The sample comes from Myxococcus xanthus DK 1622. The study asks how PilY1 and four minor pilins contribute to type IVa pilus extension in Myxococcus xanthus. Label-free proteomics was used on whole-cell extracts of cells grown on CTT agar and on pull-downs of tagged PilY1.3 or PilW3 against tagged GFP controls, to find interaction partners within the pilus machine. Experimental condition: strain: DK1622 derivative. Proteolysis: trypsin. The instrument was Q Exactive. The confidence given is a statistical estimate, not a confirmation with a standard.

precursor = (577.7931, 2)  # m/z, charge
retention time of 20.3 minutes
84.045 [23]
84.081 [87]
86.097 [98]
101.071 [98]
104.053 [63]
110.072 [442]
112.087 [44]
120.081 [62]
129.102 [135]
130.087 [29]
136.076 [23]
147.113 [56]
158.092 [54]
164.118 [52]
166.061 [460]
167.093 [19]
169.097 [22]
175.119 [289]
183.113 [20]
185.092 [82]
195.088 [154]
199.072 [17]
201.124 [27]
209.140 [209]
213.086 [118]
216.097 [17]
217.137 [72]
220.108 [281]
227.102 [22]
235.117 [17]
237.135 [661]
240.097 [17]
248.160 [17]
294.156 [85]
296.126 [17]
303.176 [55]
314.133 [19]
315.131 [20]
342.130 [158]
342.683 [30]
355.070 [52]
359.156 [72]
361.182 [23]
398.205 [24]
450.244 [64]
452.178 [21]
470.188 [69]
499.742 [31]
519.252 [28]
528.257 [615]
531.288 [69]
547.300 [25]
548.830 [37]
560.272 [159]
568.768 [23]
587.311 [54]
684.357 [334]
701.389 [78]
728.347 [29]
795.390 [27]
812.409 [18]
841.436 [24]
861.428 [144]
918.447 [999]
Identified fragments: {"y(1) +R": 175.119, "y(3) +GE": 361.182, "y(5) +GI": 531.288, "y(7) +GL": 701.389, "y(8) +C(cam)": 861.428, "y(9) +G": 918.447, "y(10)^2+ +H": 528.257, "b(2) +VH": 237.135, "b(3) +G": 294.156, "y(1)-NH3": 158.092, "y(10)-H2O^2+": 519.252, "a(2)": 209.140, "internal HG-CO": 167.093, "internal HG": 195.088, "imm E-H2O": 84.045, "imm L/I": 86.097, "imm H": 110.072, "imm R-NH3": 112.087}
First choice: VHGC(cam)GLGIGER
Reliability: very strong, 99%
Elemental formula: C47H79N17O15S; Precursor mass error: +4.7 ppm; Share of listed intensity explained: 56%; Backbone bonds with an ion: 7 of 10; Protein: 2-isopropylmalate synthase (MXAN_1284, Q1DCT2); Observed mass: 1153.572 Da; Order not fixed by the main ion series: G5-L6, G7-I8, G9-E10